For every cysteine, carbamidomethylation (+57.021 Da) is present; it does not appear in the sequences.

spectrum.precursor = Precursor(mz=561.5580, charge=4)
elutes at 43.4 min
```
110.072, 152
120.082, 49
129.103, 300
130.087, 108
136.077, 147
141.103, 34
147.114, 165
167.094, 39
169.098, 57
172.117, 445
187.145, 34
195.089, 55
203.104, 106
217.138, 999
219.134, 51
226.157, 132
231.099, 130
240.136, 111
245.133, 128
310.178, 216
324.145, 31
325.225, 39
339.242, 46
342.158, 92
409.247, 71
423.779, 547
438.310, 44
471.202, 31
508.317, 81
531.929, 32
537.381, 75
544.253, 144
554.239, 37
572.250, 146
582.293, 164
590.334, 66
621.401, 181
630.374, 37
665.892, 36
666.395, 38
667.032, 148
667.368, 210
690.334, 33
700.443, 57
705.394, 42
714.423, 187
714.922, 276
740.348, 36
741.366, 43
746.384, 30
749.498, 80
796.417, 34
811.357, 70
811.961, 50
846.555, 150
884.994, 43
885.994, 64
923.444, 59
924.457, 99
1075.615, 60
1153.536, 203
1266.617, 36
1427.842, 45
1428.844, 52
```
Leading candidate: MITEFGHPAAINDPKIVVYK
Match probability: 99%
Mods: none; Calculated monoisotopic mass: 2242.1820 Da; Mass error: +9.3 ppm; Matched intensity: 77%; From protein: WD repeat-containing protein WRAP73 (WRAP73, Q9P2S5); Species: Homo sapiens
Matched peaks: 217.138 = a2; 423.779 = y7^2+; 129.103 = y1-H2O; 714.922 = y13^2+ isotope; 310.178 = y2; 667.368 = y18^3+ isotope; 714.423 = y13^2+; 621.401 = y5; 147.114 = y1; 582.293 = internal-PAAIND; 110.072 = Imm-H; 846.555 = y7; 667.032 = y18^3+; 136.077 = Imm-Y; 226.157 = internal-PK; 231.099 = internal-TE; 245.133 = b2; 240.136 = internal-PAA; 130.087 = y1-NH3; 203.104 = internal-TE-CO; 342.158 = internal-FGH; 508.317 = y4; 749.498 = y6; 537.381 = internal-PKIVV; 409.247 = y3; 590.334 = y16^3+; 1075.615 = y9; 700.443 = internal-PKIVVY; 169.098 = internal-PA; 195.089 = internal-GH; 1428.844 = y13 isotope; 120.082 = Imm-F; 339.242 = internal-PKI; 1427.842 = y13; 438.310 = internal-PKIV; 884.994 = y16^2+; 167.094 = internal-GH-CO; 666.395 = y12^2+ isotope; 630.374 = y11^2+; 665.892 = y12^2+; 141.103 = internal-PA-CO; 690.334 = b13-H2O^2+; 471.202 = internal-EFGH

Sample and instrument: The biological source of the sample is Homo sapiens. Protease used: trypsin. The fragments were produced by HCD.